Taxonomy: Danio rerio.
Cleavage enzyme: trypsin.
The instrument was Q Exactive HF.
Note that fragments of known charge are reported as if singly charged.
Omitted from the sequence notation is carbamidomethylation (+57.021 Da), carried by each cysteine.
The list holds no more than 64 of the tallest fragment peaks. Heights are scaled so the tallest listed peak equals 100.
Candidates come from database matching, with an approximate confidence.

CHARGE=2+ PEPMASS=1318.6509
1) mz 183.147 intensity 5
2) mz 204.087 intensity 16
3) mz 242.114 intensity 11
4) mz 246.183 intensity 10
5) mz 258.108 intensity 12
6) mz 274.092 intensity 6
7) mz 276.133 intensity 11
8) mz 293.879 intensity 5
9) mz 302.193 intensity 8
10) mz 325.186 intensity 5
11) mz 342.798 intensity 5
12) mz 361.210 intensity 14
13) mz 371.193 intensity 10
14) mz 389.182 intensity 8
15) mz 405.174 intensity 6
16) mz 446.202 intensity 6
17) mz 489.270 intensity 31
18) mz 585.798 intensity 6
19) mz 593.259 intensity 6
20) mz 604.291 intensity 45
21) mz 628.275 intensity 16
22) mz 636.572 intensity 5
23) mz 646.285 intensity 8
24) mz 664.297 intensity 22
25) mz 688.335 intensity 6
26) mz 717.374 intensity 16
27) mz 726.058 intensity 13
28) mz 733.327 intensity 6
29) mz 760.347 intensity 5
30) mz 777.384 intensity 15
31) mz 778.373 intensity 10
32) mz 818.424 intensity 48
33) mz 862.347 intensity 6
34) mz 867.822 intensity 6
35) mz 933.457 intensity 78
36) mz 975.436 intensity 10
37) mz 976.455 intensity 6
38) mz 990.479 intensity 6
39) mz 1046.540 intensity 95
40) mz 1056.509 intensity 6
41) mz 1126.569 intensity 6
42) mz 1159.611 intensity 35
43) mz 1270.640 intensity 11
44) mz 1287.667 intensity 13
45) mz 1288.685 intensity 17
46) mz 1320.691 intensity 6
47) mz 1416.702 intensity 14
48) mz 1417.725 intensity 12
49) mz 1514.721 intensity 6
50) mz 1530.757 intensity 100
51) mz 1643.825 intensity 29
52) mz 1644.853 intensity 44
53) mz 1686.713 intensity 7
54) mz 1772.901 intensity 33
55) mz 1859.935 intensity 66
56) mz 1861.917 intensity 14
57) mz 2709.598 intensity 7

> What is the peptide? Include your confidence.
ASTFQELSELNEQILDTLDQDVK
Confidence in the match: 0.99

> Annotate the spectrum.
246.183 is y2+, 361.210 is y3+, 489.270 is y4+, 604.291 is y5+, 717.374 is y6+, 818.424 is y7+, 933.457 is y8+, 1046.540 is y9+, 1159.611 is y10+, 1287.667 is y11+, 1416.702 is y12+, 1530.757 is y13+, 1643.825 is y14+, 1772.901 is y15+, 1859.935 is y16+, 664.297 is b6+, 777.384 is b7+, 1270.640 is y11-NH3+, 242.114 is b3-H2O+, 389.182 is b4-H2O+, 646.285 is b6-H2O+, 760.347 is b7-NH3+, 975.436 is b9-H2O+, 258.108 is QE internal, 276.133 is FQ internal, 371.193 is QEL internal

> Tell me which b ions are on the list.
b6 and b7.

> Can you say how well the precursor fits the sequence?
Computed m/z 1318.6505, giving +0.3 ppm error.

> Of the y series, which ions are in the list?
y2, y3, y4, y5, y6, y7, y8, y9, y10, y11, y12, y13, y14, y15 and y16.